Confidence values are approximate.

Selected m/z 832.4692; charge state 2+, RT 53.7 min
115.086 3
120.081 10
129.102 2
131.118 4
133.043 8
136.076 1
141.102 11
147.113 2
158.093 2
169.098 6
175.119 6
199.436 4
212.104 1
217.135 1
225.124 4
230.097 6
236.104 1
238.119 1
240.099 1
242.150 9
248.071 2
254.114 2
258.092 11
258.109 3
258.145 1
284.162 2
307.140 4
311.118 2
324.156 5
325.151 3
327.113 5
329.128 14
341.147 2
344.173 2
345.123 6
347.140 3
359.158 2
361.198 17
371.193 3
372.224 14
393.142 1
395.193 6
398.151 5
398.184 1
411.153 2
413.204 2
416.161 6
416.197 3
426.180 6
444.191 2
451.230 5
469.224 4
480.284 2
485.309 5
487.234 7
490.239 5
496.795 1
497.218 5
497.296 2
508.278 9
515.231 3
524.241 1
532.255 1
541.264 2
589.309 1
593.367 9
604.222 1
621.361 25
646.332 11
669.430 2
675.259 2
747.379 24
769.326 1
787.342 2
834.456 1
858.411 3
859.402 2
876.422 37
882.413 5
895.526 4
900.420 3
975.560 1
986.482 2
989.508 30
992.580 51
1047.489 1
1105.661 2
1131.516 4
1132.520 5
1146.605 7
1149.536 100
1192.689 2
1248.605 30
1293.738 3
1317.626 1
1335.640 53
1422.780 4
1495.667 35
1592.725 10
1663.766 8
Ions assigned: y1-H2O = 129.102, y1 = 147.113, b2-NH3 = 225.124, b2 = 242.150, y2-NH3 = 258.145, b3 = 371.193, y3 = 372.224, y4 = 485.309, y9(2+) = 496.795, b5-H2O = 541.264, y6 = 669.430, y8 = 895.526, y9-NH3 = 975.560, y9 = 992.580, y10 = 1105.661, y11 = 1192.689, y12 = 1293.738, y13 = 1422.780
Candidate: IQETSLPPEALLPQK [fairly high, 90%]
PTMs: none
Chemical formula: C75H126N18O24
Calculated mass: 1662.9192 Da
Error: +2.8 ppm
Share of listed intensity explained: 15%
Bonds covered: 10 of 14
From protein: Helix-turn-helix domain-containing protein (FUT82_16235, A0A0B7H1F1)
Likely interfering peptide: APC[Carbamidomethyl]SVC[Carbamidomethyl]IETGVEWR, 2+, precursor 832.38. Ions: b2 = 169.098, y1 = 175.119, b3 = 329.128, y2 = 361.198, b4 = 416.161, y3 = 490.239, b5 = 515.231, y4 = 589.309, y5 = 646.332, b6 = 675.259, y6 = 747.379, y7 = 876.422, y8 = 989.508, y9 = 1149.536, y10 = 1248.605, y11 = 1335.640, y12 = 1495.667, y13 = 1592.725

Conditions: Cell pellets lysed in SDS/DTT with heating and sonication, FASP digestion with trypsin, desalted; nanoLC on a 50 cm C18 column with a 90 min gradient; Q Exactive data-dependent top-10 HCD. The sample: organism: Treponema phagedenis; material: cell pellet. The sample was digested using trypsin. The instrument in this experiment was Q Exactive.